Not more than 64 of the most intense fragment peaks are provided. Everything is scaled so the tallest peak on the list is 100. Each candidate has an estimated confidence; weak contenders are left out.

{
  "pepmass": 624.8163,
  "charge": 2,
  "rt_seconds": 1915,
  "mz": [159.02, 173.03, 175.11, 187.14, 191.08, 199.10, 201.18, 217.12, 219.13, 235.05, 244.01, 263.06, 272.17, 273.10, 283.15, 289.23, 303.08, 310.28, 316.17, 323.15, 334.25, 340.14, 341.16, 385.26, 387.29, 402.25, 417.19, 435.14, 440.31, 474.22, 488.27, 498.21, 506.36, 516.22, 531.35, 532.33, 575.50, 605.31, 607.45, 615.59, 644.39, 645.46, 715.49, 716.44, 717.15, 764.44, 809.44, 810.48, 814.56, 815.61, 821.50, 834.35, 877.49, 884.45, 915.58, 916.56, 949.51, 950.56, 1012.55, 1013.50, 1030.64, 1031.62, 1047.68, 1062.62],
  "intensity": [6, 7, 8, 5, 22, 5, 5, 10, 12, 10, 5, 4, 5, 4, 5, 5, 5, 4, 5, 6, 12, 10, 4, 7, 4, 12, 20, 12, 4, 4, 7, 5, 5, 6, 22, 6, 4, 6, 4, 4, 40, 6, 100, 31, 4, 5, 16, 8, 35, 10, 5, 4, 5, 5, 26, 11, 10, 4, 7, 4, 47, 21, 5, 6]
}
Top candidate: SMDTVAIEINR - 0.99
Modifications: none
Mass error: +0.0 ppm
Share of listed intensity explained: 70%
Neutral mass: 1247.618 Da
Annotated peaks:
- y1, 175.11
- a2, 191.08
- b2-18, 201.18
- b2, 219.13
- y2-17, 272.17
- y2, 289.23
- b3-18, 316.17
- b3, 334.25
- y3-17, 385.26
- y3, 402.25
- b4-18, 417.19
- b4, 435.14
- b5-18, 516.22
- y4, 531.35
- y4 isotope, 532.33
- b6, 605.31
- y5, 644.39
- y5 isotope, 645.46
- y6, 715.49
- y6 isotope, 716.44
- y7, 814.56
- y7 isotope, 815.61
- y8, 915.58
- y8 isotope, 916.56
- y9-18, 1012.55
- y9, 1030.64
- y9 isotope, 1031.62

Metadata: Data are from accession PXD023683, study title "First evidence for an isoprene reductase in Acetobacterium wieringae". Experimental condition: organism: enrichment culture (Acetobacterium wieringae and Comamonas sp.); material: cells; medium: H2/bicarbonate minimal medium; treatment: no isoprene; time: 10 days. Enzyme used for proteolysis: trypsin. For these measurements the instrument was Orbitrap Fusion Lumos and fragmentation was done by HCD. Fragments were measured at unit resolution, so match them within 0.5 m/z.